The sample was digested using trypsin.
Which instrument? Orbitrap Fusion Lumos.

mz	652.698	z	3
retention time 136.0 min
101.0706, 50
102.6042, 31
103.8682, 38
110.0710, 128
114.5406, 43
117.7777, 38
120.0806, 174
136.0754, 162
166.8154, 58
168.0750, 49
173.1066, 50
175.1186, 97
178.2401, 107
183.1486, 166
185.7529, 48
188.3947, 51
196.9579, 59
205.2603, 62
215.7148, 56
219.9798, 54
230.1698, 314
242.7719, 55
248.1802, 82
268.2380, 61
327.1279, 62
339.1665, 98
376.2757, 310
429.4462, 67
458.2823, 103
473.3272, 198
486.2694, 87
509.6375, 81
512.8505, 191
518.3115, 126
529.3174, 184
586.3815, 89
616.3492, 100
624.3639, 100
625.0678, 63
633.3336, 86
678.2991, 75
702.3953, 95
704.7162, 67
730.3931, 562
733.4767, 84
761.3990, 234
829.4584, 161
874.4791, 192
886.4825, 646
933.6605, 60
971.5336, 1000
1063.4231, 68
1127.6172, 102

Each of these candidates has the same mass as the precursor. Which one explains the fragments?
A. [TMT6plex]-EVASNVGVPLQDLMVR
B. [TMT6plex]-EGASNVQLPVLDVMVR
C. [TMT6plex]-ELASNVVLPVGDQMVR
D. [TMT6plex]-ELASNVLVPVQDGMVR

Answer: A

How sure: confident
Fragment ions: immonium Q at 101.0706, y1 at 175.1186, whole tag at 230.1698, b2 at 458.2823, y8(2+) at 486.2694, y4 at 518.3115, b3 at 529.3174, b4 at 616.3492, y5 at 633.3336, a5 at 702.3953, b5 at 730.3931, y6 at 761.3990, b6 at 829.4584, y7 at 874.4791, b7 at 886.4825, y8 at 971.5336, y10 at 1127.6172